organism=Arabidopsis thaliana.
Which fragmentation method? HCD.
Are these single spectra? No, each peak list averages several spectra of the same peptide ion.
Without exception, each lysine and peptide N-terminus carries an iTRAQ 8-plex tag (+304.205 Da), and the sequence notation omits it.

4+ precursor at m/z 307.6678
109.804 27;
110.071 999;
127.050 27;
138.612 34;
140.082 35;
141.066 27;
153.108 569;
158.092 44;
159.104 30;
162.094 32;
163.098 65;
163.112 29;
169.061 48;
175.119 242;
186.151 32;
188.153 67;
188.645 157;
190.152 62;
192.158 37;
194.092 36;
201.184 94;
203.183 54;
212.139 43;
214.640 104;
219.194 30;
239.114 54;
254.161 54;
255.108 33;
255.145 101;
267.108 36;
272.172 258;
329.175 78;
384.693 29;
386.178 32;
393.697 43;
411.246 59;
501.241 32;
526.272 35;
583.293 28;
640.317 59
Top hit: HEGGDRPR
How sure: almost certain, 99%
Mods: only the fixed ones
From protein: Small ribosomal subunit protein eS10x (RPS10C, Q9LTF2)
Fragment assignments:
175.119  y1
272.172  y2
214.640  y3²⁺
329.175  y6²⁺
393.697  y7²⁺
158.092  y1-NH3
254.161  y2-H2O
255.145  y2-NH3
411.246  y3-NH3
526.272  y4-NH3
583.293  y5-NH3
640.317  y6-NH3
384.693  y7-H2O²⁺
386.178  int GGDR
110.071  imm(H)